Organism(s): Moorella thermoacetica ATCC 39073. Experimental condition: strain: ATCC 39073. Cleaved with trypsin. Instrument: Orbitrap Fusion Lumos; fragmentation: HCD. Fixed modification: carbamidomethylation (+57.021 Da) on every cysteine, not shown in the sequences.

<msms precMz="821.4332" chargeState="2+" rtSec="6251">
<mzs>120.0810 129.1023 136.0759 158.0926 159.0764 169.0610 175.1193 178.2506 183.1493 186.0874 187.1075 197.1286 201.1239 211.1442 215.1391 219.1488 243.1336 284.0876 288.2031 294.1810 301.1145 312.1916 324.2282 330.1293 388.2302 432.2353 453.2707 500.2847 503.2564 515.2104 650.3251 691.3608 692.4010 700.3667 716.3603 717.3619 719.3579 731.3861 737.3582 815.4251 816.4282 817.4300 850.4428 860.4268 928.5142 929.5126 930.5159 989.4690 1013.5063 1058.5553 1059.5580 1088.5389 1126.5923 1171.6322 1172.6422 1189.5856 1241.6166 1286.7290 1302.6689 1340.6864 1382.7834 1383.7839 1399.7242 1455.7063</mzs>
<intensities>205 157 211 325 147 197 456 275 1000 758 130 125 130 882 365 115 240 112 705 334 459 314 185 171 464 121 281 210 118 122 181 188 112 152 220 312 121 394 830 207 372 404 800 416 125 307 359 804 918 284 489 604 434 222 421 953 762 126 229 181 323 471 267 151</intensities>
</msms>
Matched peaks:
mz,ion
175.1193,y1 +R
432.2353,y3 +AW
731.3861,y6 +GLE
860.4268,y7 +E
989.4690,y8 +E
1088.5389,y9 +V
1189.5856,y10 +T
1302.6689,y11 +L
1399.7242,y12 +P
700.3667,y12(2+)
243.1336,b2 +EL
453.2707,b4 +PL
158.0926,y1-NH3
691.3608,y12-H2O(2+)
215.1391,a2
312.1916,a3
324.2282,LPL internal
First choice: ELPLTVEEGLEAWR (90%)
Mods: none; Mass error: +6.6 ppm; Matched intensity: 28%; Bonds covered: 9 of 13; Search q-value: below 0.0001
Likely co-fragmented peptide: NADVDLYISFDNVR (2+, m/z 820.90): b2 186.0874, b3 301.1145, y3 388.2302, y4 503.2564, b5 515.2104, y5 650.3251, y6 737.3582, y7 850.4428, y8 1013.5063, y9 1126.5923, y10 1241.6166, y11 1340.6864, y12 1455.7063